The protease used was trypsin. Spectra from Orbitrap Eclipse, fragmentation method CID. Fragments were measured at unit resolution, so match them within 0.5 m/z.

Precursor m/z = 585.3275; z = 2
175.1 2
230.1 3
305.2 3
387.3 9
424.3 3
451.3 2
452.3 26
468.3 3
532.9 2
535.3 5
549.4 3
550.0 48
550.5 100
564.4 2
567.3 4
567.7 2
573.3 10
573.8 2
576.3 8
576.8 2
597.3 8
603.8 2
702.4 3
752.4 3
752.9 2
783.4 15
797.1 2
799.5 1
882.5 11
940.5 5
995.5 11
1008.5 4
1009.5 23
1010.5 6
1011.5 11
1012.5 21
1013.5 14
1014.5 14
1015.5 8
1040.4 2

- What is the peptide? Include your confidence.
  1. [TMTpro]-YEGEVIR	99%

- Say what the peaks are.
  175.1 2 y1
230.1 3 none
305.2 3 none
387.3 9 y3
424.3 3 none
451.3 2 none
452.3 26 none
468.3 3 b1
532.9 2 none
535.3 5 none
549.4 3 none
550.0 48 none
550.5 100 none
564.4 2 none
567.3 4 none
567.7 2 none
573.3 10 y5
573.8 2 none
576.3 8 prec-H2O²⁺
576.8 2 none
597.3 8 b2
603.8 2 none
702.4 3 y6
752.4 3 none
752.9 2 none
783.4 15 b4
797.1 2 none
799.5 1 none
882.5 11 b5
940.5 5 none
995.5 11 b6
1008.5 4 none
1009.5 23 none
1010.5 6 none
1011.5 11 none
1012.5 21 none
1013.5 14 none
1014.5 14 none
1015.5 8 none
1040.4 2 none

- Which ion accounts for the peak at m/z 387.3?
  For m/z 387.3, the assignment is y3: the last 3 residues (VIR), charge 1+.